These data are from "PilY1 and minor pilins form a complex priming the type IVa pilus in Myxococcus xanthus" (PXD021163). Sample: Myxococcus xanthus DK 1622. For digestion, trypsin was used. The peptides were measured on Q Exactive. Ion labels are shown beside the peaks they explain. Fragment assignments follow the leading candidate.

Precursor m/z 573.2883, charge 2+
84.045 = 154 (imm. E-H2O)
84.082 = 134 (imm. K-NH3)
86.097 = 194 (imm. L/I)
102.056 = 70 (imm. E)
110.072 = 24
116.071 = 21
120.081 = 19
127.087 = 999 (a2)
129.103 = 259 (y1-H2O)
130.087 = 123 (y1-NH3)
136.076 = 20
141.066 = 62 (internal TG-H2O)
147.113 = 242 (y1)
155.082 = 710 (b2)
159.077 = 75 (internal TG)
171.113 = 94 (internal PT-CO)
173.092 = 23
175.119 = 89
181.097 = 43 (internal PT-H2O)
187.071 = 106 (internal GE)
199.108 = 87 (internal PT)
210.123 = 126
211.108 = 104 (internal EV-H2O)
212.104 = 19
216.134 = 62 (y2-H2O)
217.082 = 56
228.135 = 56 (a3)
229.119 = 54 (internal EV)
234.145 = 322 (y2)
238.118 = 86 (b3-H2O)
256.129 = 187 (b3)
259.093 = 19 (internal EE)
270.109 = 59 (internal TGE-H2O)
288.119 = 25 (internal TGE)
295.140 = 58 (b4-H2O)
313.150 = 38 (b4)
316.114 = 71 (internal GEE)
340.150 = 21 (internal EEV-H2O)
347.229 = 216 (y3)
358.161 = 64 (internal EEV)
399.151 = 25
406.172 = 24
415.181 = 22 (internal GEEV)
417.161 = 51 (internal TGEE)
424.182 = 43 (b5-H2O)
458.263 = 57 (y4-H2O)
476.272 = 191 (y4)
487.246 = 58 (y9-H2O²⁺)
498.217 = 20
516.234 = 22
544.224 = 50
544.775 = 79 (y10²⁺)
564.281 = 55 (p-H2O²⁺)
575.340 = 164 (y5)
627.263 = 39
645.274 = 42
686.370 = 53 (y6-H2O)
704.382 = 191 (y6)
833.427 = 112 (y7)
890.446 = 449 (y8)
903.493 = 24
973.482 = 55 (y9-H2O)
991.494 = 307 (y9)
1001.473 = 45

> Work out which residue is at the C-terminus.
K = lysine.

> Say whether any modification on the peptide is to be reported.
Nope.

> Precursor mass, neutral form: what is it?
1144.562 Da, where the mass equals 2 times (m/z − 1.00728).

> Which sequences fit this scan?
GPTGEEVELSK
Estimated probability: 0.99

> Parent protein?
ATP-dependent Clp protease ATP-binding subunit ClpX (clpX, Q1D541), residues 109 to 119.

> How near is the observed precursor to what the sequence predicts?
Calc. m/z 573.2879, error +0.8 ppm.

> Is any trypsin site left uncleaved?
No, none.

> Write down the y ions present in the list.
y1, y2, y3, y4, y5, y6, y7, y8, y9 and y10.